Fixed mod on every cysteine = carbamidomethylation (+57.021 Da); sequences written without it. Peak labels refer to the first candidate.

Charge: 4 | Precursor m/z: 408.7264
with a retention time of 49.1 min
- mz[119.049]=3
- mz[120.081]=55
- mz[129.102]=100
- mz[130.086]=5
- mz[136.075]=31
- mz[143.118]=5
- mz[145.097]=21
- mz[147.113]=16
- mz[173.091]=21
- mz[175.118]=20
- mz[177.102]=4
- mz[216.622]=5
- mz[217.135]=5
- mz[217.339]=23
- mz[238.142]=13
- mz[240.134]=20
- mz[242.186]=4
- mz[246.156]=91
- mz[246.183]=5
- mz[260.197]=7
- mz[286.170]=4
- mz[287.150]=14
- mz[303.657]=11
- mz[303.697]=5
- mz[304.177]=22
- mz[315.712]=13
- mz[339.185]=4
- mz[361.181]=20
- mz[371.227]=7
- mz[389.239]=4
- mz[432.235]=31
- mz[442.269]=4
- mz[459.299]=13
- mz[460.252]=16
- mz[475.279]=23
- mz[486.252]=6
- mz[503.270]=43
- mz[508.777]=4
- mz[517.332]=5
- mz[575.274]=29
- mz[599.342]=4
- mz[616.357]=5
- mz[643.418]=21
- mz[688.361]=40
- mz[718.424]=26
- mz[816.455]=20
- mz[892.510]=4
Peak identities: 175.118 (y1) | 246.156 (y2) | 361.181 (y3) | 460.252 (y4) | 575.274 (y5) | 688.361 (y6) | 816.455 (y7) | 508.777 (y9(2+)) | 304.177 (b2) | 432.235 (b3) | 216.622 (b3(2+)) | 503.270 (b4) | 616.357 (b5) | 286.170 (b2-H2O) | 287.150 (b2-NH3) | 486.252 (b4-NH3) | 475.279 (a4) | 242.186 (KL internal) | 371.227 (EKL internal) | 120.081 (F immonium)
ID: FRQALAEKLDVDAR
Probability correct: 99%
Other contenders: nothing close
Mods: none
Elemental formula: C71H118N22O22
Matched intensity: 54%
Bonds covered: 11 of 13
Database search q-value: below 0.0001
Protein match: L-lactate dehydrogenase (ldh, P26283)
Protein positions: 158-171
Measured neutral mass: 1630.876 Da

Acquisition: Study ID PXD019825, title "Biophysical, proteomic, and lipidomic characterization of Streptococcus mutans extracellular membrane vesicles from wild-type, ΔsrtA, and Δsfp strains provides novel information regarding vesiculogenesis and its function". Organism: Streptococcus mutans serotype C. Experimental condition: material: cytoplasmic membrane; medium: Terleckyj defined medium; genotype: wild type. Protease used: trypsin. Analysis was carried out on Q Exactive HF.